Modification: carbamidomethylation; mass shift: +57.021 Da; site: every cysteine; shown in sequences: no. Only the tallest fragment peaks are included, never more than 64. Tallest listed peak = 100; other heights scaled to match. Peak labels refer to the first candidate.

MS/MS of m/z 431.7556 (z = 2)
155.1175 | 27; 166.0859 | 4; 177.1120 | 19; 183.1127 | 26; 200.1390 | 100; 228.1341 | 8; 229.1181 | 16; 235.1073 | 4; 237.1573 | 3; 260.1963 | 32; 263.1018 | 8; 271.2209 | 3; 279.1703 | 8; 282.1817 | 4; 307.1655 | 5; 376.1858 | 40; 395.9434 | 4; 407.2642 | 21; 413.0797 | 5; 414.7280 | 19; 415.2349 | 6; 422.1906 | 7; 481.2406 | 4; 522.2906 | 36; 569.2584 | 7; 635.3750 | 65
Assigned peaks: 260.1963: y2+; 407.2642: y3+; 522.2906: y4+; 635.3750: y5+; 228.1341: b2+; 200.1390: a2+; 229.1181: int LD; 235.1073: int DF-CO; 263.1018: int DF; 376.1858: int LDF
Leading candidate: NILDFLK - 80% / NLLDFLK - 20%
Observed mass: 861.497 Da

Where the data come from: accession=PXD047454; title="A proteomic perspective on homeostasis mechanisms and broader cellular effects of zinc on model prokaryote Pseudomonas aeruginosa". Species sampled: Pseudomonas aeruginosa PAO1. Sample conditions: material: cells; medium: M9 minimal medium; time: 16 h (mid-log phase). The digestion used trypsin. For these measurements the instrument was Q Exactive.